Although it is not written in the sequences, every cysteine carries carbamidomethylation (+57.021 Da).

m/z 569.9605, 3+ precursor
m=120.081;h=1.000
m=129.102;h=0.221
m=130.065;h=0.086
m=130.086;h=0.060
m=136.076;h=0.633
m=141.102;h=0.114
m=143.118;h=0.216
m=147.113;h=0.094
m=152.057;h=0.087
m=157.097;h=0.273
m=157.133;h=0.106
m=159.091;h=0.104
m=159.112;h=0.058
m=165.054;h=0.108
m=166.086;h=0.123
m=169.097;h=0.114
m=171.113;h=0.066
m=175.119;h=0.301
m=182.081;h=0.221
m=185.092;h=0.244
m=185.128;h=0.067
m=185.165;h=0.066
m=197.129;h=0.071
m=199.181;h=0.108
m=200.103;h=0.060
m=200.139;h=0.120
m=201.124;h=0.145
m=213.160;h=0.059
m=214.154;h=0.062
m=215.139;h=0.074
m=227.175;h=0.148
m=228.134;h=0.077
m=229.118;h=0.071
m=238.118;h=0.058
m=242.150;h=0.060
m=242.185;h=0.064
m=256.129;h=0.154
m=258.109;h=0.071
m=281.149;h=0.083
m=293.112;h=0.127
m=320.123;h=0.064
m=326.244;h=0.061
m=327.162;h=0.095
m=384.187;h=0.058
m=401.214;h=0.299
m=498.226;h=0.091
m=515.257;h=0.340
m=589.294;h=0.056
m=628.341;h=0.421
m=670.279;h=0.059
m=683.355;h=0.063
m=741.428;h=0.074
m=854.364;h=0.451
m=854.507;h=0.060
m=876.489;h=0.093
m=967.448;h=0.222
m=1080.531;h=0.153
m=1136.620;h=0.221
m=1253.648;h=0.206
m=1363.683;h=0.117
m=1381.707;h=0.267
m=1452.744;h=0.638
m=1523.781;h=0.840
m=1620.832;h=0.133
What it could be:
1. SPAAQYVDLLLNPER with a sodium ion in place of a proton (+21.982 Da); the site is not settled	fairly confident, 90%
From protein: ERO1-like protein beta (Ero1b, Q8R2E9)
Position in protein: 172-186
Species: Mus musculus
Neutral mass: 1706.860 Da
Fragment assignments:
136.076,imm Y
141.102,internal PA-CO
157.097,a(2)
169.097,internal PA
175.119,y(1)
185.092,b(2)
199.181,internal LL-CO
200.103,internal AQ
227.175,internal LL
228.134,a(3)
238.118,b(3)-H2O
256.129,b(3)
327.162,b(4)
384.187,y(3)-NH3
401.214,y(3)
498.226,y(4)-NH3
515.257,y(4)
628.341,y(5)
741.428,y(6)
854.364,b(8)
854.507,y(7)
967.448,b(9)
1080.531,b(10)
1253.648,y(10)
1381.707,y(11)
1452.744,y(12)
1523.781,y(13)
1620.832,y(14)

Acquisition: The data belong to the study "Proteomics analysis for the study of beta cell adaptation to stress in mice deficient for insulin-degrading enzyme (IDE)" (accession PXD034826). The biological source of the sample is Mus musculus. Enzyme: trypsin. Spectra from timsTOF. The peak lists were processed by MaxQuant, which moves fragments of known charge to their 1+ m/z.